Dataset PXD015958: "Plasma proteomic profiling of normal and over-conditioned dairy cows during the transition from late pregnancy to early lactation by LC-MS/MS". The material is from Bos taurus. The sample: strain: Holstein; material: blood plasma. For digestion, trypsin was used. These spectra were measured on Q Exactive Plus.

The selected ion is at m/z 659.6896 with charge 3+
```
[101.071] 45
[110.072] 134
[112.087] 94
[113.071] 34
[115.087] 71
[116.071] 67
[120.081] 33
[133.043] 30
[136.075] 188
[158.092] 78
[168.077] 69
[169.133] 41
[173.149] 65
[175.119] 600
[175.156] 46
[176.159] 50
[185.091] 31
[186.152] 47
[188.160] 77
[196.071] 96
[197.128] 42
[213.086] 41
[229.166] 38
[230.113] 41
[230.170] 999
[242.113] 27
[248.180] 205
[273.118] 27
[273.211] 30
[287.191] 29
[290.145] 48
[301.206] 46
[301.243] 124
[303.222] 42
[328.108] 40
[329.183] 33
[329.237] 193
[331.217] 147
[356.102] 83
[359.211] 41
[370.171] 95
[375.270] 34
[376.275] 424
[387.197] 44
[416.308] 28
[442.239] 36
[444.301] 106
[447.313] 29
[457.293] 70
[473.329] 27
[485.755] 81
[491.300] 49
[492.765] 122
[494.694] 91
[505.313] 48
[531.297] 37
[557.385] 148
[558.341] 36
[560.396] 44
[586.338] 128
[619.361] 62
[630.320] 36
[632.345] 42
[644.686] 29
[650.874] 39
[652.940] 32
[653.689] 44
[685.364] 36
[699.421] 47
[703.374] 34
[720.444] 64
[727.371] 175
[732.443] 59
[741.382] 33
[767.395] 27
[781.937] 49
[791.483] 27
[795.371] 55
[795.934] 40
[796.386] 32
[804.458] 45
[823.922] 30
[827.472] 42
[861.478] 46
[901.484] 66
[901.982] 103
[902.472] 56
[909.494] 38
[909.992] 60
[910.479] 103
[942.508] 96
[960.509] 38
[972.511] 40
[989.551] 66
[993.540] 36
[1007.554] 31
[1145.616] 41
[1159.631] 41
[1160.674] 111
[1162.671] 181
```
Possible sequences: {"(tmt)-TIIYGTTN(deam)RPSGVPDR": 0.85}
Monoisotopic mass: 1976.0530 Da
Precursor mass error: -3.0 ppm
Intensity explained: 40%
Backbone bonds with an ion: 10 of 15
Species: Bos taurus
Stretches of unproven order: G5-N8, S11-V13
Fragment matches: immonium R-NH3 112.087 | immonium Y 136.075 | y1-NH3 158.092 | y1 175.119 | cleaved tag 230.170 | int(PSG) 242.113 | y2-NH3 273.118 | y2 290.145 | a1 303.222 | b1 331.217 | y3-NH3 370.171 | y3 387.197 | a2 416.308 | y8 2+ 442.239 | b2 444.301 | b3 557.385 | y6 630.320 | prec-H2O 3+ 653.689 | b4 720.444 | y7 727.371 | b13 2+ 795.934 | y15 2+ 823.922 | b15 2+ 901.982